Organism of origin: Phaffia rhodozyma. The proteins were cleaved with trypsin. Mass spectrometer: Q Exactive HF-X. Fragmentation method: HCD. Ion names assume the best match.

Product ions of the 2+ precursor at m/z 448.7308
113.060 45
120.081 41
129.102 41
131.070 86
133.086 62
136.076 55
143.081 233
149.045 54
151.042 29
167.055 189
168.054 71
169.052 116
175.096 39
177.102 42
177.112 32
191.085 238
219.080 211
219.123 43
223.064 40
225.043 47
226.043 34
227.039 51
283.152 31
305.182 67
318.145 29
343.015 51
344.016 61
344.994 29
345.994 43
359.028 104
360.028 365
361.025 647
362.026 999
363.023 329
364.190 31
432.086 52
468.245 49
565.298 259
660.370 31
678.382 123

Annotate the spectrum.
129.102  y(1)-H2O
136.076  Y immonium
191.085  a(2)
219.080  b(2)
283.152  y(5)(2+)
305.182  y(3)
318.145  internal PYG
468.245  y(4)
565.298  y(5)
660.370  y(6)-H2O
678.382  y(6)

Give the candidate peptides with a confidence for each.
SMLPYGTK (99%)

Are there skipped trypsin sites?
Zero.

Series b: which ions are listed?
b2.

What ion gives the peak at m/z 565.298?
At m/z 565.298 the ion is y(5), which denotes the last 5 residues (PYGTK), charge 1+.

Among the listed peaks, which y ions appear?
y3, y4, y5 and y6.